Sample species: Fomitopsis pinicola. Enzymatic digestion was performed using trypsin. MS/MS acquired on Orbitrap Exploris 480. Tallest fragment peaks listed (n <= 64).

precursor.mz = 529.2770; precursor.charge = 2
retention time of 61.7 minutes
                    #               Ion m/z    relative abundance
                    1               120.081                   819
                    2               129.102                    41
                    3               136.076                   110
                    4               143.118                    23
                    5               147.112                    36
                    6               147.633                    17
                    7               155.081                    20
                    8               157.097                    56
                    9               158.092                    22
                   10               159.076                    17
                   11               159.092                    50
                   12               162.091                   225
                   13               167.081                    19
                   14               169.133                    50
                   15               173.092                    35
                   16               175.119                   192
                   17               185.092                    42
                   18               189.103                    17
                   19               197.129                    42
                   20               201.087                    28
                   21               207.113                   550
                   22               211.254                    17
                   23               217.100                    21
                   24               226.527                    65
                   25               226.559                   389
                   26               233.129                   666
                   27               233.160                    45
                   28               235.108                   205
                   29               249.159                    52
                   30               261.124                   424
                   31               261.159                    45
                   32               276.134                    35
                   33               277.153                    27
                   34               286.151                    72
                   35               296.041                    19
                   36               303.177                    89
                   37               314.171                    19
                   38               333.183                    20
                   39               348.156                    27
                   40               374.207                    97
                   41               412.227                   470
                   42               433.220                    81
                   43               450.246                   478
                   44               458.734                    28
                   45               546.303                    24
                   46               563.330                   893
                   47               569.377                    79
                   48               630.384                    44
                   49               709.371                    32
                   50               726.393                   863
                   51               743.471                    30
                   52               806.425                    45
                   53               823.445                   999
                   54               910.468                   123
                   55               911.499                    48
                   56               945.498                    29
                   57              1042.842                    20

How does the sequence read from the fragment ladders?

Precursor record: m/z 529.2770 | charge 2+ | neutral mass 1056.539 Da.

Starting from water plus a proton (19.018), the y series reads from the C-terminus:
y1 175.119: +156.101 = R
y2 303.177: +128.058 = Q
y3 450.246: +147.069 = F
y4 563.330: +113.084 = L/I
y5 726.393: +163.063 = Y
y6 823.445: +97.052 = P
Last y -> MH+ (whole peptide): 234.10 = a gap consistent with A + Y, or F + S, or H + P

Putting the steps together: (234.10 Da)PYLFQR. This is not a full sequence. L = Leu or Ile.

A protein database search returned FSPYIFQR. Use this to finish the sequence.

234.10: FS, 234.100 by calculation
The peptide's calculated mass is 1056.539 Da.

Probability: 99%
Peaks accounted for:
mz,ion
120.081,F immonium
136.076,Y immonium
157.097,internal SP-CO
158.092,y1-NH3
167.081,internal SP-H2O
175.119,y1
185.092,internal SP
207.113,a2
217.100,b2-H2O
233.129,internal PY-CO
235.108,b2
249.159,internal YI-CO
261.124,internal PY
261.159,internal IF
276.134,internal FQ
277.153,internal YI
286.151,y2-NH3
303.177,y2
348.156,internal SPY
374.207,internal PYI
412.227,y6²⁺
433.220,y3-NH3
450.246,y3
546.303,y4-NH3
563.330,y4
709.371,y5-NH3
726.393,y5
806.425,y6-NH3
823.445,y6